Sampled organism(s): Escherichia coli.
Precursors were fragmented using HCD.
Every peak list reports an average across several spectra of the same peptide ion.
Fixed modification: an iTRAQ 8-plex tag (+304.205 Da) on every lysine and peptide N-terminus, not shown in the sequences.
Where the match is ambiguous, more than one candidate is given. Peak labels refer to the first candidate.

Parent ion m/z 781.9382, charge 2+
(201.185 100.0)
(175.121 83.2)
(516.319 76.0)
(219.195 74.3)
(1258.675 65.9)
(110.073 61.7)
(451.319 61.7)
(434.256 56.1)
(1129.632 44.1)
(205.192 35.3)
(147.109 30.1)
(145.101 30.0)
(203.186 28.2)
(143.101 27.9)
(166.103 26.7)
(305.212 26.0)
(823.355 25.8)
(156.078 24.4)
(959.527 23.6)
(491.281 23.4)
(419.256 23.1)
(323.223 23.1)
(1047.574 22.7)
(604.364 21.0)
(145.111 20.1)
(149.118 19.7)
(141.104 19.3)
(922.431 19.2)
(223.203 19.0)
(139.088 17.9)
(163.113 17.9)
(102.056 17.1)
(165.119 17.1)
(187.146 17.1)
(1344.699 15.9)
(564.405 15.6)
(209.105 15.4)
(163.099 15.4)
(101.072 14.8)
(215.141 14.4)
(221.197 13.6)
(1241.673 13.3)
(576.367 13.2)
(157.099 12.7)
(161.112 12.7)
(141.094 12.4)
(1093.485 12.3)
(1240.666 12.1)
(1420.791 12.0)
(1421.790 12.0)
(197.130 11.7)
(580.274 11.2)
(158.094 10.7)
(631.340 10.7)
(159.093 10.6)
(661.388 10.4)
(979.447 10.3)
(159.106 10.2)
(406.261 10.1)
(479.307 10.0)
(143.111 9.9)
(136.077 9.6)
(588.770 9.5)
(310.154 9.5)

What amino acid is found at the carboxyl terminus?
That is arginine (R).

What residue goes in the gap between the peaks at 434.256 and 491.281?
With a residue mass of 57.021, glycine (G) matches the gap of 57.025.

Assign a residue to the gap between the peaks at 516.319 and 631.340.
The gap equals 115.021 and corresponds to aspartate (D), which has a residue mass of 115.027.

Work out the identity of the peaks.
mz,ion
175.121,y(1)
516.319,y(4)
631.340,y(5)
959.527,y(9)
1129.632,y(11)
434.256,b(1)
491.281,b(2)
604.364,b(3)
661.388,b(4)
1047.574,b(8)
158.094,y(1)-NH3
406.261,a(1)
576.367,a(3)
102.056,E immonium
305.212,cleaved tag

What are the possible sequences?
EGLGGTLDLVER [firm, 99%]

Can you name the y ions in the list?
y1, y4, y5, y9 and y11.

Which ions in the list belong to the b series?
b1, b2, b3, b4 and b8.

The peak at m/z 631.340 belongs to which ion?
For m/z 631.340, the assignment is y(5): the last 5 residues (DLVER), charge 1+.